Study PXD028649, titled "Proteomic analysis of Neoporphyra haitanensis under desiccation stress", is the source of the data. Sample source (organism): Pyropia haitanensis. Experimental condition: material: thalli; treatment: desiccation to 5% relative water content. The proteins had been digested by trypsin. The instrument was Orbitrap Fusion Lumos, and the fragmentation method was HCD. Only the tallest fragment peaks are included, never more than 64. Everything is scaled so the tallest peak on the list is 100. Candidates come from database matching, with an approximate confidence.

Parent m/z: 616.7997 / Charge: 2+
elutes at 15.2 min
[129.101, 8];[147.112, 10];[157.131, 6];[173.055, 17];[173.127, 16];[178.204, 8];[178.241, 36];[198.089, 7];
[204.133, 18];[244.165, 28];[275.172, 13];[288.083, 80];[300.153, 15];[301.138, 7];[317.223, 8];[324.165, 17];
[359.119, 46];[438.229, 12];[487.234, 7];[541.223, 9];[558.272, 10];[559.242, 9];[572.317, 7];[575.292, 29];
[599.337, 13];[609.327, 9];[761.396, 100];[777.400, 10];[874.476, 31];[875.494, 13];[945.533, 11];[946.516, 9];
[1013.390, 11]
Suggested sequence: DGDAISVHYAGK
Probability correct: 99%
PTMs: none; Elemental formula: C53H81N15O19; Calculated mass: 1231.5833 Da; Precursor error: +1.2 ppm; Matched intensity: 69%; Bond coverage: 10 of 11; Source protein: Uncharacterized protein (I4F81_009048, A0ACC3C9Q3); Protein positions: 109-120; Termini: one end was not made by the enzyme; Residues whose order the peaks leave open: D1-G2
Assigned peaks: 761.396 is y7; 288.083 is b3; 359.119 is b4; 874.476 is y8; 575.292 is y5; 204.133 is y2; 324.165 is int SVH; 173.055 is b2; 300.153 is int DAI; 275.172 is y3; 438.229 is y4; 945.533 is y9; 147.112 is y1; 558.272 is y5-NH3; 559.242 is b6; 541.223 is b6-H2O; 129.101 is y1-H2O